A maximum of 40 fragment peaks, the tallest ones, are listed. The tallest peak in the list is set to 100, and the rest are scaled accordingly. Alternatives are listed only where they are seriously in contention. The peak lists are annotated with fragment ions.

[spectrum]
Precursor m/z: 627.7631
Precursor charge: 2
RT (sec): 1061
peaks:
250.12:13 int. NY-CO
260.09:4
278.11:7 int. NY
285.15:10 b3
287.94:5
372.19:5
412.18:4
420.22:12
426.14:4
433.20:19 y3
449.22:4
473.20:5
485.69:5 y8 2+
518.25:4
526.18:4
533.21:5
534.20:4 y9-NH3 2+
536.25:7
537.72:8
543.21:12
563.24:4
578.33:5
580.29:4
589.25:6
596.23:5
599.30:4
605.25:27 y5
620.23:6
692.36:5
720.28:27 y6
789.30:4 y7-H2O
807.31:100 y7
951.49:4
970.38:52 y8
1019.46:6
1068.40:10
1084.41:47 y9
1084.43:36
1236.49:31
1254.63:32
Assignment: GLNYSDGDEER (99%)
Mods: none
Calculated mass: 1253.5160 Da
Error: -3.5 ppm
Intensity explained: 56%

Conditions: Organism of origin: Caulobacter vibrioides NA1000. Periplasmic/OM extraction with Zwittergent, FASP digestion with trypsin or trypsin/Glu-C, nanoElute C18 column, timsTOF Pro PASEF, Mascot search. The sample: strain: NA1000; medium: PYE. Proteolysis was carried out with trypsin. The instrument was timsTOF Pro.